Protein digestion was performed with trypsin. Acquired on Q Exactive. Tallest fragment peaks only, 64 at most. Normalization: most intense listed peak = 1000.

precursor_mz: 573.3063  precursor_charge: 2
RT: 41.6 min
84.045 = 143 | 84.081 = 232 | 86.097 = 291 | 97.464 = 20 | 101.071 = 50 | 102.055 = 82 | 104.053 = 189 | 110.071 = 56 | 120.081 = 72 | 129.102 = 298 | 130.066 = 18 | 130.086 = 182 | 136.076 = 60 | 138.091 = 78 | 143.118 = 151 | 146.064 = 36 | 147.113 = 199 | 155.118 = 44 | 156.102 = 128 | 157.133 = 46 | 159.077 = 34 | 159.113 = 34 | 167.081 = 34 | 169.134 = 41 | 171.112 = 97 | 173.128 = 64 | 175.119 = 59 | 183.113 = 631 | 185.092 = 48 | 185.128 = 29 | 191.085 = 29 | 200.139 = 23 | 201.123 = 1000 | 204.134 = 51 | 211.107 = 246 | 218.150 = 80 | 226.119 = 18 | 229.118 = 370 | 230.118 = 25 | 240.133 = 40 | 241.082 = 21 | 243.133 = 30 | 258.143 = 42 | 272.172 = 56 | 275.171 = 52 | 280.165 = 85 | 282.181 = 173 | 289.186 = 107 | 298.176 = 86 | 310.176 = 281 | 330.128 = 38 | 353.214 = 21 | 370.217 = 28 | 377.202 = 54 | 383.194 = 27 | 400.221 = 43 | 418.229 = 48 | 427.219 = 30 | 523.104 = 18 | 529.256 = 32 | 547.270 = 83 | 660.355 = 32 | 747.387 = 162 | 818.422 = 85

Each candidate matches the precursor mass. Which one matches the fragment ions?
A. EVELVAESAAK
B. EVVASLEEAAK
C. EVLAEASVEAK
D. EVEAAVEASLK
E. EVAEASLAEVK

B, which is EVVASLEEAAK.

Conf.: high
Identified fragments:
ion	m/z
immonium E-H2O	84.045
immonium K-NH3	84.081
immonium L/I	86.097
a1	102.055
y1-H2O	129.102
y1-NH3	130.086
int. VA-CO	143.118
y1	147.113
int. AS	159.077
int. VA	171.112
y2-H2O	200.139
a2	201.123
b2-H2O	211.107
y2	218.150
b2	229.118
int. VAS-H2O	240.133
int. LE	243.133
int. VAS	258.143
y3	289.186
b3-H2O	310.176
int. EEA	330.128
y4-H2O	400.221
y4	418.229
y5-H2O	529.256
y5	547.270
y6	660.355
y7	747.387
y8	818.422